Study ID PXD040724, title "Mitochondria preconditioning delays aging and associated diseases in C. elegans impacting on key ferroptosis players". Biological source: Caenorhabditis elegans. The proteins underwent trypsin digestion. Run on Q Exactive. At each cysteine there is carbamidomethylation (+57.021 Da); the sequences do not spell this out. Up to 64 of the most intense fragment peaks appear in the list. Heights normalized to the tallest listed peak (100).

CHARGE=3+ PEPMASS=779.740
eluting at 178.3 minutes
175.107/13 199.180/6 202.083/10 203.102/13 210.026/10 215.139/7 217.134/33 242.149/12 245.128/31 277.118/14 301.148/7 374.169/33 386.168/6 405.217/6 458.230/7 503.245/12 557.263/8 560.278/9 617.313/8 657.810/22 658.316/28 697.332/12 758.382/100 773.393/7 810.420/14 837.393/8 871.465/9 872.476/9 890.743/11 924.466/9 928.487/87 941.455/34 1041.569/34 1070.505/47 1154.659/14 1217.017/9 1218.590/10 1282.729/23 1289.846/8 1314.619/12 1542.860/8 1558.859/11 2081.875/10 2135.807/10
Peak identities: 560.278 (y(4)+), 758.382 (y(6)+ +PT), 871.465 (y(7)+ +L), 928.487 (y(8)+ +G), 1041.569 (y(9)+ +L), 1154.659 (y(10)+ +L), 1558.859 (y(13)+ +YLQ), 203.102 (b(2)+ +TT), 503.245 (b(5)+ +SNV), 405.217 (y(3)-H2O+), 386.168 (b(4)-H2O+), 175.107 (a(2)+), 202.083 (int SN), 242.149 (int LQ), 277.118 (int FE), 301.148 (int SNV), 872.476 (y(7)+ isotope)
Matches: {"TTSNVFEYLQLLGLPTHFEK": "99%"}
Chemical formula: C109H165N25O32
Theoretical neutral mass: 2336.2052 Da
Matched intensity: 47%
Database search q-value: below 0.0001
Protein: Probable multifunctional protein ADE2 (paic-1, Q10457)
Species: Caenorhabditis elegans
Observed mass: 2336.198 Da
Order not fixed by the main ion series: S3-V5, F6-E7, Y8-Q10, P15-T16, H17-K20